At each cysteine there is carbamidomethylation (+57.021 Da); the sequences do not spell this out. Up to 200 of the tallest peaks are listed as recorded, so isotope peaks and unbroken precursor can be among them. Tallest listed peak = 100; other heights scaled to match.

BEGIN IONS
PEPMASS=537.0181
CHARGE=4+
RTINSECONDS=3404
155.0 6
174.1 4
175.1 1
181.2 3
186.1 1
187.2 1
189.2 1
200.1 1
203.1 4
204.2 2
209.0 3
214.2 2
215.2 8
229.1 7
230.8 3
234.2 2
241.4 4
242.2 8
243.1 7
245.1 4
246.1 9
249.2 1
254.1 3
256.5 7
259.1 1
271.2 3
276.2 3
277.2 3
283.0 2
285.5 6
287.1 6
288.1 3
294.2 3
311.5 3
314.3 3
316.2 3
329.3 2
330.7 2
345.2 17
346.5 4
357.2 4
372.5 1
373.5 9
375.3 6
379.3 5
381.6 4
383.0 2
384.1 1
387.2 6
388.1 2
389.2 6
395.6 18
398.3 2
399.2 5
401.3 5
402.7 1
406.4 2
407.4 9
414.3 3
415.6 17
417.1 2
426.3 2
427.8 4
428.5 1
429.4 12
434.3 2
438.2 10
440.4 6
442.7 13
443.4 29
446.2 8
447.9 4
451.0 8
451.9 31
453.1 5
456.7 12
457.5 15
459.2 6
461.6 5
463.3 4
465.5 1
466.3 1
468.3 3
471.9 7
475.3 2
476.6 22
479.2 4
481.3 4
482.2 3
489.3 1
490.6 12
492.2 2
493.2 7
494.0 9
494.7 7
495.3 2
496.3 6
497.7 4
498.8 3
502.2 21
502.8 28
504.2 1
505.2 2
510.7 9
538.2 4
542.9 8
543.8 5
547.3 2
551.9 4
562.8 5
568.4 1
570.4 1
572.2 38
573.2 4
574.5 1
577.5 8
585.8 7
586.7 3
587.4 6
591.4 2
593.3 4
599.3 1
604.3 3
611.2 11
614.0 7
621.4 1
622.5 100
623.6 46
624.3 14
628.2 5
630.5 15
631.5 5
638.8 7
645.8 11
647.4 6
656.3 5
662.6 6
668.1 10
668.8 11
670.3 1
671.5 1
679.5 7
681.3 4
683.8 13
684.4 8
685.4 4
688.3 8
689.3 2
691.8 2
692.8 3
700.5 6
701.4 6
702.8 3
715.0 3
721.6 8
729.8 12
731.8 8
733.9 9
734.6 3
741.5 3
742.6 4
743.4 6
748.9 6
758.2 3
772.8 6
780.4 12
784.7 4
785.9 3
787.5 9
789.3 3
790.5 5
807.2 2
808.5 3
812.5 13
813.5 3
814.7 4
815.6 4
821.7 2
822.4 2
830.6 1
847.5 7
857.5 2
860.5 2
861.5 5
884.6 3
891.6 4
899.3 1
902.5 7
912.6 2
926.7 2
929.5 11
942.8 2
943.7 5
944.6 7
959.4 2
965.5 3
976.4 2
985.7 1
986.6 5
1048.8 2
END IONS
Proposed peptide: MRPSTDTITVMVEN[Deamidated]SHGLR
Confidence: probable, 90%
Error: +3.7 ppm
Bonds covered: 8 of 18
Observed mass: 2144.043 Da
Stretches of unproven order: M1-D6, V10-M11, N14-H16, G17-R19
Identified fragments:
| m/z | ion |
|---|---|
| 345.2 | y3 |
| 684.4 | y6 |
| 407.4 | y7++ |
| 456.7 | y8++ |
| 572.2 | y10++ |
| 622.5 | y11++ |
| 415.6 | y11+++ |
| 729.8 | y13++ |
| 688.3 | b6 |
| 789.3 | b7 |
| 902.5 | b8 |
| 451.9 | b8++ |
| 502.2 | b9++ |
| 542.9 | b10-H2O++ |
| 929.5 | y17++ or b17++ |
| 685.4 | y6 M+1 |
| 689.3 | b6 M+1 |

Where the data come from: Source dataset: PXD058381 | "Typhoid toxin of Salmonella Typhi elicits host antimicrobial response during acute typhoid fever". Source organism: Homo sapiens. Experimental condition: material: blood plasma, immunodepleted of 14 abundant proteins. The protein sample was treated with trypsin for digestion. Precursors were fragmented using CID; instrument: LTQ Orbitrap Elite. Fragment tolerance: 0.5 m/z.